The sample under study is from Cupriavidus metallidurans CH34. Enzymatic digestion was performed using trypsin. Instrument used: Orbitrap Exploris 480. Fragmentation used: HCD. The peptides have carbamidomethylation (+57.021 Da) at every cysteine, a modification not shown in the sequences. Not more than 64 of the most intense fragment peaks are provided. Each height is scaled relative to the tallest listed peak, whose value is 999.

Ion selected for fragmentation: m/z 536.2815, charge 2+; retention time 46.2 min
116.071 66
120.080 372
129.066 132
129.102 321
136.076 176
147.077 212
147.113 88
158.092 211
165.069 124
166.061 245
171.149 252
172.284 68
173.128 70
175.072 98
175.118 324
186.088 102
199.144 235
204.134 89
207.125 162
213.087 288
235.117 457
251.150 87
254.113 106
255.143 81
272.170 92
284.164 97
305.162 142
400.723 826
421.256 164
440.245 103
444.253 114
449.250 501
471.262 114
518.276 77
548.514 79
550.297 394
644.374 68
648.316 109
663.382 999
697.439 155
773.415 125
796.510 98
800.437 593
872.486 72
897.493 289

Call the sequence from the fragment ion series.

Neutral precursor mass: 1070.548 Da, from m/z 536.2815 at charge 2+.

y-ion series, C-terminus onward, starting at 19.018 (water plus a proton):
y1 175.118: +156.100 = R
y3 421.256: +246.138 = a gap that could be F + V
y4 550.297: +129.041 = E
y5 663.382: +113.085 = L/I
y6 800.437: +137.055 = H
y7 897.493: +97.056 = P
Remaining mass between the last y ion and MH+: 174.06 = perhaps S + S

Putting the steps together: {174.06}PHLE{246.138}R. This is not a full sequence. Each L may be isoleucine.

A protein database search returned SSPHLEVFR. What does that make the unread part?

Gap 174.06 -> SS (174.064)
Gap 246.138 -> VF (246.137)
Peptide mass: 1070.551 Da (calculated).

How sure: firm
Assignments: 120.080 is F immonium, 147.077 is a2, 158.092 is y1-NH3, 175.072 is b2, 175.118 is y1, 207.125 is internal-PH-CO, 235.117 is internal-PH, 251.150 is internal-HL, 254.113 is b3-H2O, 305.162 is y2-NH3, 400.723 is y6++, 421.256 is y3, 440.245 is y7-H2O++, 449.250 is y7++, 550.297 is y4, 663.382 is y5, 800.437 is y6, 897.493 is y7